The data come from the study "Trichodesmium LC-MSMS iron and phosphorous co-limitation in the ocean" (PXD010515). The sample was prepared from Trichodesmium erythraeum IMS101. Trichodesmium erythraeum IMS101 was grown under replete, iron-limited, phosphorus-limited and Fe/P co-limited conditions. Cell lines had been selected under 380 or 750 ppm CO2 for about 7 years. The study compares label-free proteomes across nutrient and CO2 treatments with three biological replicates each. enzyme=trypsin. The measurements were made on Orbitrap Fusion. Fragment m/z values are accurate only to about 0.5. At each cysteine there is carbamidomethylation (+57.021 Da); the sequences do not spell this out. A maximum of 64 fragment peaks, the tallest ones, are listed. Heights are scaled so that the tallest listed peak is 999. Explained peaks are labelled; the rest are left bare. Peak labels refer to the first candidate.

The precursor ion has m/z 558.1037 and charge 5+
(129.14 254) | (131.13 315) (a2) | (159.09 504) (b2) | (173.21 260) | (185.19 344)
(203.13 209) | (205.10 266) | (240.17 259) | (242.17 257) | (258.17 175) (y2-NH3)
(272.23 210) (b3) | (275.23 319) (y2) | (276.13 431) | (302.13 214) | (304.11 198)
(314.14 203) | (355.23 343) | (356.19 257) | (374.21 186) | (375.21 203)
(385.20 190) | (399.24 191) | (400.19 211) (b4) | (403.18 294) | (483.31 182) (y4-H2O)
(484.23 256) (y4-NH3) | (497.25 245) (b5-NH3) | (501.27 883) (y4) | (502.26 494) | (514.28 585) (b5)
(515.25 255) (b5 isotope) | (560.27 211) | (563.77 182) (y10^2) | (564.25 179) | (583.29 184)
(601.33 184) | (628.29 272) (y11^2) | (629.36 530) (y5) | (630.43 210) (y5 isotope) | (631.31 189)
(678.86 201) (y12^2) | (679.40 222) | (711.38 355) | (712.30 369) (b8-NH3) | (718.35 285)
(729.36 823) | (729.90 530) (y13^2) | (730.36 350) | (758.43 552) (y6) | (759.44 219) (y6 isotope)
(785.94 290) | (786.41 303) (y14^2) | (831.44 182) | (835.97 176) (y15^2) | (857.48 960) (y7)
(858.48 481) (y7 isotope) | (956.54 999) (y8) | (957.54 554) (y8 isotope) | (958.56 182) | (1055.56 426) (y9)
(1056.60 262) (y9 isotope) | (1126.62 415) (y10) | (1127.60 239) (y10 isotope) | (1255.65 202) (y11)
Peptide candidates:
1. SALQNAGSIAGM[Oxidation]VLTTEAVVVEKPEKK (confidence 99%)
Modifications: oxidation on M12
Molecular formula: C120H208N32O41S
Matched intensity: 58%
Measured neutral mass: 2785.482 Da
Order not fixed by the main ion series: S1-A2, A6-M12, P24-E25